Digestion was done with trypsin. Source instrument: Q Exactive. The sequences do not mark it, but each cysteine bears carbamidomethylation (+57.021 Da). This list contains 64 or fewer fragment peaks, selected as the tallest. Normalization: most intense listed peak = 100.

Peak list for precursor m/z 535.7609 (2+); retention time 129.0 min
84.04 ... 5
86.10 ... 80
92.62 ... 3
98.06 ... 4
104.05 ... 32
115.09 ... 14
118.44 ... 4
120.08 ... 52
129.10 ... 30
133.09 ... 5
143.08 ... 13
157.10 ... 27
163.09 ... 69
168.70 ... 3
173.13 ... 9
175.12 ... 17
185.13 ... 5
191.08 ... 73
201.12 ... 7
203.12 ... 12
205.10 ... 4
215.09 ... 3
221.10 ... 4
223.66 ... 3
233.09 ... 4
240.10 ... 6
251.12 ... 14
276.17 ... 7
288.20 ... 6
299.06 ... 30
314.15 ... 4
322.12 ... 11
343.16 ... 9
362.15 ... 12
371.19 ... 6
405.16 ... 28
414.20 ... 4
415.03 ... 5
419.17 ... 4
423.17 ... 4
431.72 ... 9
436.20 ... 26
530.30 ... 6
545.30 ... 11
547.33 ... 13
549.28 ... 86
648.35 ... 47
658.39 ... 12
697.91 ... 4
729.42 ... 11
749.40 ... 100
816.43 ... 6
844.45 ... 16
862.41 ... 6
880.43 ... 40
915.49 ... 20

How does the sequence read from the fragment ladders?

Precursor m/z 535.7609 at 2+ works out to 1069.507 Da neutral mass.

y ions read from the C-terminal end; the starting point is water plus a proton (19.018):
y1 175.12: +156.10 = R
y2 276.17: +101.05 = T
y3 436.20: +160.03 = C(+57.02)
y4 549.28: +113.08 = L/I
y5 648.35: +99.07 = V
y6 749.40: +101.05 = T
y7 880.43: +131.03 = M
The gap from the last y ion to the whole peptide (MH+) is 190.08, which corresponds to F with the terminal +43.01

Beginning at a proton (1.007), read the b ions from the N-terminus:
b1 191.08: +190.07 = F with the terminal +43.01
b2 322.12: +131.04 = M
b3 423.17: +101.05 = T

[+43.0058]-FMTVLCTR matches; calculated mass 1069.505 Da. Note that the steps do not separate L from I.

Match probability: 90%
Labelled peaks: y6 749.40, y4 549.28, imm. L/I 86.10, b1 191.08, a1 163.09, imm. F 120.08, y5 648.35, y7 880.43, imm. M 104.05, b3-H2O 405.16, y3 436.20, y1 175.12, b2 322.12, internal TV-CO 173.13, y7-H2O++ 431.72, y2 276.17, internal TV 201.12, y7-H2O 862.41, b3 423.17, y3-NH3 419.17, internal MT-CO 205.10, internal MT 233.09, internal MT-H2O 215.09